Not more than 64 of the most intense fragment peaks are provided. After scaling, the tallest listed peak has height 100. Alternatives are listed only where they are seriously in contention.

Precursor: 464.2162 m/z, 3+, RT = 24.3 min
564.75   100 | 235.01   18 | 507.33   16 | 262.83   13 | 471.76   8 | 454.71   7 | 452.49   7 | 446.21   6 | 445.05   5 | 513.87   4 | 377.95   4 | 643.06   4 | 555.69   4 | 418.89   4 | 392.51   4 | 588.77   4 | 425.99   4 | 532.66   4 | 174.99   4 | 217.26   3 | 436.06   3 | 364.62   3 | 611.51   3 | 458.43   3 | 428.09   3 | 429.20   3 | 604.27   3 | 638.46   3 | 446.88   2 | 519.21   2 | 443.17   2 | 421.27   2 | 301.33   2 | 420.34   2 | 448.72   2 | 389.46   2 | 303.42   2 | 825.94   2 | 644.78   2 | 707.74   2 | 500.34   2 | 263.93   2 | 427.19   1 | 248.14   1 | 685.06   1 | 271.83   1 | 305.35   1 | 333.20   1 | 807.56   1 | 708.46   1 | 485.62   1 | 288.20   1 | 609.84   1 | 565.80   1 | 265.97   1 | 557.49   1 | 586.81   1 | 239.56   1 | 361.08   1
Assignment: DFDATLYM(+15.99)DRK
How sure: confident, 99%
Modified residues: oxidation on M8
Formula: C60H91N15O21S
Error: +2.4 ppm
Matched intensity: 55%
Protein match: 3-oxoacyl-[acyl-carrier-protein] synthase 2 (C8U37_10974, A0A2T5IKG9)
Residues: 54-64
Organism: Trichococcus patagoniensis
Observed mass: 1389.627 Da
Order not shown by the fragments: T5-L6, Y7-K11
What each peak is: 364.62 = y5++ | 471.76 = y7++ | 507.33 = y8++ | 564.75 = y9++ | 638.46 = y10++ | 262.83 = b2+ | 235.01 = a2+

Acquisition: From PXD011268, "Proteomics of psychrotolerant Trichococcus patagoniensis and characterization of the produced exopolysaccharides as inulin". The sample was prepared from Trichococcus patagoniensis. Recorded for this sample: strain: DSM 18806T; material: cells; treatment: growth at 30 °C; extract: French press lysate, in-gel tryptic digest; fraction: gel slice b. The sample was digested using trypsin. Recorded with CID fragmentation (instrument: LTQ Orbitrap). Fragment m/z values are accurate only to about 0.5.